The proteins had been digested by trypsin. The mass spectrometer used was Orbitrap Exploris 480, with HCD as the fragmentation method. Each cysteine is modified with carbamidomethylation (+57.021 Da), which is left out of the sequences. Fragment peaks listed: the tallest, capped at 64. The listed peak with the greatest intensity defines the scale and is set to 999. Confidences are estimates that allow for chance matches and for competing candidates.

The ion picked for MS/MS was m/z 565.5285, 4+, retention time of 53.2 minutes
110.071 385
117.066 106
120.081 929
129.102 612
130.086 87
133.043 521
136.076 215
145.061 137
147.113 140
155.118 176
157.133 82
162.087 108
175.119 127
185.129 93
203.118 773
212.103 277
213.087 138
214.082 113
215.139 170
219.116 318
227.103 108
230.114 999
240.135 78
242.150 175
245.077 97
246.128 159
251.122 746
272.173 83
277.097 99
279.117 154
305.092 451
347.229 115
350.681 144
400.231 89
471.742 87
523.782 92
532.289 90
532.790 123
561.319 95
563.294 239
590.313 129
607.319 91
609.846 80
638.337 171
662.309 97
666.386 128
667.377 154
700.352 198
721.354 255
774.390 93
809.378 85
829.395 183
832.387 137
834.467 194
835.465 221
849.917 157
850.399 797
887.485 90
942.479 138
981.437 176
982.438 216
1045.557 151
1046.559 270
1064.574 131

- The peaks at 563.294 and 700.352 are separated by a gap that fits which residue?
  For a gap of 137.058, the match is histidine (H), with residue mass 137.059.

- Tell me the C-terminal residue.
  R, arginine.

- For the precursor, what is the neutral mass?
  2258.085 Da, obtained as 4 × (m/z − 1.00728).

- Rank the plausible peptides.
  M[+15.9949]VGEKPEVCTGILEHYQPR
Reliability: very high, 99%

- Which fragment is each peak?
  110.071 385 imm(H)
117.066 106 none
120.081 929 none
129.102 612 none
130.086 87 none
133.043 521 imm(C(cam))
136.076 215 imm(Y)
145.061 137 none
147.113 140 none
155.118 176 none
157.133 82 none
162.087 108 none
175.119 127 y1
185.129 93 none
203.118 773 none
212.103 277 none
213.087 138 none
214.082 113 none
215.139 170 none
219.116 318 a2
227.103 108 none
230.114 999 none
240.135 78 b3-CH4SO
242.150 175 none
245.077 97 none
246.128 159 none
251.122 746 none
272.173 83 y2
277.097 99 none
279.117 154 none
305.092 451 none
347.229 115 none
350.681 144 y5^2
400.231 89 y3
471.742 87 y7^2
523.782 92 none
532.289 90 none
532.790 123 none
561.319 95 none
563.294 239 y4
590.313 129 none
607.319 91 y10^2
609.846 80 none
638.337 171 none
662.309 97 none
666.386 128 none
667.377 154 none
700.352 198 y5
721.354 255 none
774.390 93 none
809.378 85 none
829.395 183 y6
832.387 137 none
834.467 194 none
835.465 221 none
849.917 157 y14^2
850.399 797 none
887.485 90 none
942.479 138 y7
981.437 176 none
982.438 216 none
1045.557 151 none
1046.559 270 none
1064.574 131 none
Apparently also in the isolation window: FMEMNESLK (2+), giving 147.113 is y1 | 279.117 is b2 | 347.229 is y3 | 590.313 is y5 | 721.354 is y6 | 850.399 is y7 | 981.437 is y8